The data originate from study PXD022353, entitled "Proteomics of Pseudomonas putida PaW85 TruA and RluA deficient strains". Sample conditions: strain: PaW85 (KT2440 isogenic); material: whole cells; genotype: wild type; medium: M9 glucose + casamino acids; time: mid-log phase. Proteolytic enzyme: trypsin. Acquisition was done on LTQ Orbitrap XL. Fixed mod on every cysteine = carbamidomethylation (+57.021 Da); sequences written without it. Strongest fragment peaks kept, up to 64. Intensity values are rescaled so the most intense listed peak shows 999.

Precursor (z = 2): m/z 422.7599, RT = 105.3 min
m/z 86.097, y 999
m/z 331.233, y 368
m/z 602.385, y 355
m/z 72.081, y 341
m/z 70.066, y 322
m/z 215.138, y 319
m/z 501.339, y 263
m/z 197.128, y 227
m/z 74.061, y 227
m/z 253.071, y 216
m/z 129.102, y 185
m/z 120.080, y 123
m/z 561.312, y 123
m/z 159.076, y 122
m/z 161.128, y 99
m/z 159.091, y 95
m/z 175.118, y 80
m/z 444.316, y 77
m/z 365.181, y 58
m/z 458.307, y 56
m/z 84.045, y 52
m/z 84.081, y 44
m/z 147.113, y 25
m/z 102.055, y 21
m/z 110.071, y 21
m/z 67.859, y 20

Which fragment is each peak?
147.11 y(1) +K | 331.23 y(3) +LA | 444.32 y(4) +L | 501.34 y(5) +G | 215.14 b(2) +TL | 129.10 y(1)-H2O | 197.13 b(2)-H2O | 74.06 a(1) | 84.05 imm E-H2O | 84.08 imm K-NH3 | 86.10 imm L/I | 102.06 imm E

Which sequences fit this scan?
TLEGLLAK - near certain, 99%

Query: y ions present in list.
y1, y3, y4 and y5.

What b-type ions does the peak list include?
b2.

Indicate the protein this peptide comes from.
Transcriptional regulator EmrR (PP_3550, Q88H15), residues 133 to 140.

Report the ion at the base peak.
m/z 86.097, ion imm L/I, the immonium ion of leucine or isoleucine.